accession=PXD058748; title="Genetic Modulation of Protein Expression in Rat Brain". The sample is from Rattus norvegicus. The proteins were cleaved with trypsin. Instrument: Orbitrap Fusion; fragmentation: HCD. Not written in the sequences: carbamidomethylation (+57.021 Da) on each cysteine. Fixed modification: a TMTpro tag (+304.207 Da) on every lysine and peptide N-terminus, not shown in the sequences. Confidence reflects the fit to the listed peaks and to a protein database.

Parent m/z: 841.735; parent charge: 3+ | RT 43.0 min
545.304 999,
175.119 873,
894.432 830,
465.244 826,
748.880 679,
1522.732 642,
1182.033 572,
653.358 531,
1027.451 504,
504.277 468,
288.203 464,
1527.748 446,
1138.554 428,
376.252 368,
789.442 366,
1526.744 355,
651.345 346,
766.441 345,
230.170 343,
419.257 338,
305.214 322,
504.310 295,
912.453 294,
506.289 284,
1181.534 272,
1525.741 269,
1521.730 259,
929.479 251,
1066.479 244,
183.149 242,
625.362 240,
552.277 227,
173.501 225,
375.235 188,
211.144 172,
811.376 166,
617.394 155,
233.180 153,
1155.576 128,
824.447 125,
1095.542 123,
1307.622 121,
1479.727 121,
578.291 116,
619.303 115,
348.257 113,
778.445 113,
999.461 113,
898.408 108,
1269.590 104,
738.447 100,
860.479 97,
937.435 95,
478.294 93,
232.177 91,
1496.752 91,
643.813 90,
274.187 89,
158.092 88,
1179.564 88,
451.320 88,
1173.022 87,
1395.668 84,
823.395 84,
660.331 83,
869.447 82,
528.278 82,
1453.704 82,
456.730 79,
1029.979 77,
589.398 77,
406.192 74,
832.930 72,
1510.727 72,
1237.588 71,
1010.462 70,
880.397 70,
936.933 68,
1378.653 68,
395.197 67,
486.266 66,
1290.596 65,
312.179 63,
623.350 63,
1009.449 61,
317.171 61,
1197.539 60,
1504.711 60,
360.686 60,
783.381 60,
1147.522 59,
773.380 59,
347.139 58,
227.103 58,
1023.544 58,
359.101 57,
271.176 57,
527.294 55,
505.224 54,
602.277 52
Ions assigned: y1-NH3 158.092; y1 175.119; y2 274.187; intact tag 305.214; internal-SVC 347.139; y3 375.235; y8-NH3++ 456.730; b1 465.244; y4-H2O 486.266; y4 504.277; b2 552.277; y10++ 578.291; y5-NH3 602.277; y5 619.303; a3 623.350; y11++ 643.813; b3 651.345; y13++ 748.880; a4 783.381; b4 811.376; b5-H2O 880.397; b5 898.408; y8-NH3 912.453; y8 929.479; y16++ 936.933; y16++ M+1 937.435; a6 999.461; b6-H2O 1009.449; b15++ 1010.462; b6 1027.451; y18++ 1029.979; b16-NH3++ 1066.479; y10-NH3 1138.554; y10 1155.576; b8 1237.588; y11-NH3 1269.590; y13-NH3 1479.727; y13 1496.752
Likeliest peptide: CSVCSEPIMPEPGRDETVR (confidence 0.99)
Calculated mass: 2522.1888 Da | Bond coverage: 14 of 18 | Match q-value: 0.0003 | Neutral mass: 2522.183 Da